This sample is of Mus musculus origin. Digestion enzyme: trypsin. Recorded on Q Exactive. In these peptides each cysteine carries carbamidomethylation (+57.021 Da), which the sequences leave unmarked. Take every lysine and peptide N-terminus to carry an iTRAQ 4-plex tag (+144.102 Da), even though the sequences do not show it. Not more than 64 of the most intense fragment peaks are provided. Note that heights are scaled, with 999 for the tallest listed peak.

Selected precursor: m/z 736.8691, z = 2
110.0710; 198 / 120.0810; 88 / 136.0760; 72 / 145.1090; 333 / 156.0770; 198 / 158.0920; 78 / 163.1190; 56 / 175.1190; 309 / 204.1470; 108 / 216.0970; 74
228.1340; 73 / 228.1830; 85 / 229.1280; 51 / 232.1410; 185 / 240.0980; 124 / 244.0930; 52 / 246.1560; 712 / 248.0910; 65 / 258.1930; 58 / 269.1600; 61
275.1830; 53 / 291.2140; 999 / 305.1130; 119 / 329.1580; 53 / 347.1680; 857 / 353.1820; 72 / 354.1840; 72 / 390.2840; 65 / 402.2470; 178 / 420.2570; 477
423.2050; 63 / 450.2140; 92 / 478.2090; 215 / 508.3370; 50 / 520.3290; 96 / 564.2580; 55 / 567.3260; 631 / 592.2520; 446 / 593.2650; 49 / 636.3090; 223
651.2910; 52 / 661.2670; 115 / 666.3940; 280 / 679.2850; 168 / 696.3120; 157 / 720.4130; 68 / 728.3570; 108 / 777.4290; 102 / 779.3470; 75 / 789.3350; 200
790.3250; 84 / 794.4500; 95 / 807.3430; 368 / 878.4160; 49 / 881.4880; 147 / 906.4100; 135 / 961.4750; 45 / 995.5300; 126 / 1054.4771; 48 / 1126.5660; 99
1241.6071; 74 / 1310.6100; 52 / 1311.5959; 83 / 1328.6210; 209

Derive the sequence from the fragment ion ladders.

The precursor appears at m/z 736.8691 with charge 2+; its neutral mass is 1471.724 Da.

Start at 19.018 (water plus a proton) and follow the y series from the C-terminus:
y1 291.2140: +272.1962 = K(+144.10)
y2 420.2570: +129.0430 = E
y3 567.3260: +147.0690 = F
y4 666.3940: +99.0680 = V
y5 794.4500: +128.0560 = Q
y6 881.4880: +87.0380 = S
y7 995.5300: +114.0420 = N
y8 1126.5660: +131.0360 = M
Last y ion to whole peptide (MH+): 346.16 = a gap that may be A + M, or D + S, after taking off the terminal +144.10 (this step gives no order)

Reading the b ions from the N-terminus, with a proton (1.007) as the start:
b1 232.1410: +231.1337 = S with the terminal +144.10
b2 347.1680: +115.0270 = D
b3 478.2090: +131.0410 = M
b4 592.2520: +114.0430 = N
b5 679.2850: +87.0330 = S
b6 807.3430: +128.0580 = Q
b7 906.4100: +99.0670 = V
Remaining mass between the last b ion and MH+ - H2O: 548.31 = a gap of unknown composition

The peptide SDMNSQVFEK is the match, with a theoretical mass of 1471.722 Da.

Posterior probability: 99%
Fragment ions: immonium F = 120.0810 | whole tag = 145.1090 | a1 = 204.1470 | internal-SQ = 216.0970 | internal-QV = 228.1340 | b1 = 232.1410 | y1 = 291.2140 | b2-H2O = 329.1580 | b2 = 347.1680 | y2-H2O = 402.2470 | y2 = 420.2570 | a3 = 450.2140 | b3 = 478.2090 | a4 = 564.2580 | y3 = 567.3260 | b4 = 592.2520 | a5 = 651.2910 | b5-H2O = 661.2670 | y4 = 666.3940 | b5 = 679.2850 | prec-NH3 2+ = 728.3570 | y5-NH3 = 777.4290 | a6 = 779.3470 | b6-H2O = 789.3350 | y5 = 794.4500 | b6 = 807.3430 | a7 = 878.4160 | y6 = 881.4880 | b7 = 906.4100 | y7 = 995.5300 | y8 = 1126.5660